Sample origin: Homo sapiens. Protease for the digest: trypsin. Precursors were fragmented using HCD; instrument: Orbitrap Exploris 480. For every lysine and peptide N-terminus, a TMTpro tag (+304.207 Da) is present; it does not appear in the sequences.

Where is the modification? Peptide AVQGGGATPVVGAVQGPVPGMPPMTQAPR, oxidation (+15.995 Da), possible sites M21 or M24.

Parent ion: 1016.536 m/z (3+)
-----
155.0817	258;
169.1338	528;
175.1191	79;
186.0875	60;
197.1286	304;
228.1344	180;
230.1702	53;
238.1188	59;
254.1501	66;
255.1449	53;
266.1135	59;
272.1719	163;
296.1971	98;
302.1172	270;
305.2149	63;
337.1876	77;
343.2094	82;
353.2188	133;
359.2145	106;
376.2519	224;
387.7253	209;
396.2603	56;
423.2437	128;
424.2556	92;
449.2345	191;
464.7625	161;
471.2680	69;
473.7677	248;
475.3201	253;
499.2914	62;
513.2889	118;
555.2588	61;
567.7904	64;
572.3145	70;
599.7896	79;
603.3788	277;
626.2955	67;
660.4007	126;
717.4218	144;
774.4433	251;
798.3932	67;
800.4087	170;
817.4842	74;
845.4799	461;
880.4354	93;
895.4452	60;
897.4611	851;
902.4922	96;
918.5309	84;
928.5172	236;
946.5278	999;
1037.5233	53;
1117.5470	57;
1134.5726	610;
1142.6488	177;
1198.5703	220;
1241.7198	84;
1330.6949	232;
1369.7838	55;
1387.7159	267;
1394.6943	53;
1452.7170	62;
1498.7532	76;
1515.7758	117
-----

Fits M21, not M24: y8(2+) at 449.2345, y7 at 800.4087 and y8 at 897.4611. It is on M21, making the peptide AVQGGGATPVVGAVQGPVPGM[+15.9949]PPMTQAPR.

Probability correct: 0.99
Peak identities: 155.0817: int GP, 169.1338: int PV-CO, 175.1191: y1, 186.0875: int QG, 197.1286: int PV, 228.1344: int VQ, 254.1501: int GPV, 255.1449: y2-NH3, 272.1719: y2, 296.1971: int PVV, 302.1172: int PGM[+15.9949], 305.2149: whole tag, 343.2094: y3, 353.2188: int PVVG, 376.2519: b1, 424.2556: int PVVGA, 449.2345: y8(2+), 471.2680: y4, 475.3201: b2, 555.2588: int PPMTQ, 567.7904: y11-CH4SO(2+), 572.3145: y5, 599.7896: y11(2+), 603.3788: b3, 626.2955: int PPMTQA, 660.4007: b4, 717.4218: b5, 774.4433: b6, 800.4087: y7, 817.4842: a7, 845.4799: b7, 880.4354: y8-NH3, 895.4452: y18-NH3(2+), 897.4611: y8, 918.5309: a8, 928.5172: b8-H2O, 946.5278: b8, 1037.5233: y10-CH4SO, 1134.5726: y11-CH4SO, 1142.6488: b10, 1198.5703: y11, 1241.7198: b11, 1330.6949: y13-CH4SO, 1369.7838: b13, 1387.7159: y14-CH4SO, 1394.6943: y13, 1515.7758: y15-CH4SO